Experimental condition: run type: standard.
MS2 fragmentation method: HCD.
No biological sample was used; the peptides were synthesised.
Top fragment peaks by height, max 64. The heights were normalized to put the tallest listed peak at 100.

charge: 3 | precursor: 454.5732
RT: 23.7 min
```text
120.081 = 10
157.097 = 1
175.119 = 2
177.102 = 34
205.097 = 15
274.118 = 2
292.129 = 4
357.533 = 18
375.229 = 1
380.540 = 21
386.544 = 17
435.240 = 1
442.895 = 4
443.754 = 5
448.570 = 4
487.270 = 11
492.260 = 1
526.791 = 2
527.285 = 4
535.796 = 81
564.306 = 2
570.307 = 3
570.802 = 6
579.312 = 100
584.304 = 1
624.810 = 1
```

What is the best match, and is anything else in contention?
GFSPSHLRAYAR - very high, 99%

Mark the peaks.
120.081 F immonium, 175.119 y1, 177.102 a2, 205.097 b2, 274.118 b3-H2O, 292.129 b3, 357.533 y9+++, 375.229 y6++, 386.544 y10+++, 435.240 y7-NH3++, 443.754 y7++, 448.570 parent-H2O+++, 487.270 y8++, 526.791 y9-H2O++, 527.285 y9-NH3++, 535.796 y9++, 570.307 y10-H2O++, 570.802 y10-NH3++, 579.312 y10++